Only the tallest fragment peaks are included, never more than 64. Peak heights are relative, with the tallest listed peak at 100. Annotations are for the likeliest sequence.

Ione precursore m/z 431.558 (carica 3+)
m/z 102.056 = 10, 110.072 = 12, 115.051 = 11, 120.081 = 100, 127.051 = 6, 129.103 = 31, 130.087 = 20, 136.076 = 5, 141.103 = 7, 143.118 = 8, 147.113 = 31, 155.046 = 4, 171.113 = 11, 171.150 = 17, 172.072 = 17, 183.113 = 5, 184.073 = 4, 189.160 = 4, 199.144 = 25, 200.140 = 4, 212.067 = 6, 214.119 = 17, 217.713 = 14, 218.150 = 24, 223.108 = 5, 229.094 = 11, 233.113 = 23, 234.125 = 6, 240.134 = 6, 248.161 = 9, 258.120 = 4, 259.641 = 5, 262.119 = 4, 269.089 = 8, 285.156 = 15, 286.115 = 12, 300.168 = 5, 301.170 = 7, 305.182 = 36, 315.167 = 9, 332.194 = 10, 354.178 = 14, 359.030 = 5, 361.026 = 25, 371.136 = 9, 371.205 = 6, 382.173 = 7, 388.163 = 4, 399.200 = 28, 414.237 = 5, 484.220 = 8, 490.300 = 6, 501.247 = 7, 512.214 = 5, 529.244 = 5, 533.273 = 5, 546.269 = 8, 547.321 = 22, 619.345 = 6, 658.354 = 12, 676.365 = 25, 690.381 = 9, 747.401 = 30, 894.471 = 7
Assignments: 147.113 y1, 248.161 y2, 305.182 y3, 547.321 y4, 676.365 y5, 747.401 y6, 894.471 y7, 171.113 b2, 285.156 b3, 399.200 b4, 546.269 b5, 129.103 y1-H2O, 130.087 y1-NH3, 658.354 y5-H2O, 382.173 b4-NH3, 529.244 b5-NH3, 143.118 a2, 371.205 a4, 172.072 internal GN, 229.094 internal NN, 234.125 internal NF-CO, 262.119 internal NF, 286.115 internal GNN, 300.168 internal K[+114.0429]G, 102.056 immonium E, 120.081 immonium F
Potential peptides:
- LGNNFAEK[+114.0429]GTK	99%
Modified residues: a diglycine remnant of ubiquitin on K8; Molecular formula: C55H89N17O19; Cleavages seen: 9 of 10; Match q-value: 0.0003; Source protein: Neuronal vesicle trafficking-associated protein 1 (NSG1, P42857); Protein positions: 4-14; Species: Homo sapiens; Measured neutral mass: 1291.652 Da; Order not shown by the fragments: L1-G2

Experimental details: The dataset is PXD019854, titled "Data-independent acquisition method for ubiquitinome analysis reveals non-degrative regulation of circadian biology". The material is from Homo sapiens. The peptides come from proteins digested with trypsin. The peptide ions were fragmented by HCD; the mass spectrometer was Q Exactive.